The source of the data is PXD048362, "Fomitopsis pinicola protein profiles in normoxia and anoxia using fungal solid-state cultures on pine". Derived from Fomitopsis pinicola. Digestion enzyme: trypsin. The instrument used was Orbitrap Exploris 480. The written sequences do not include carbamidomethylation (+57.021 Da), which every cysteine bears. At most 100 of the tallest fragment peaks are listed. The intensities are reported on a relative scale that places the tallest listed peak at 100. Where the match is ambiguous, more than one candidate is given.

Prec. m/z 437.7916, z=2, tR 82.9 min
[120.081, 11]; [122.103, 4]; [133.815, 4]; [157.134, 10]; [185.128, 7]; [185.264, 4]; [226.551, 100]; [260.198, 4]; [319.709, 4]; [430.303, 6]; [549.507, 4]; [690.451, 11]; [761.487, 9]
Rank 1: LAFLGLLK
Conf.: almost certain
Chemical formula: C44H75N9O9 | Calculated mass: 873.5688 Da | Explained intensity: 32% | Backbone bonds with an ion: 4 of 7 | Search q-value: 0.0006 | Neutral mass: 873.569 Da | Order not fixed by the main ion series: F3-L4, G5-L6, L7-K8
Peak labels: 260.198 y2 +LK, 430.303 y4 +GL, 690.451 y6 +FL, 761.487 y7 +A, 185.128 b2 +LA, 157.134 a2, 120.081 imm F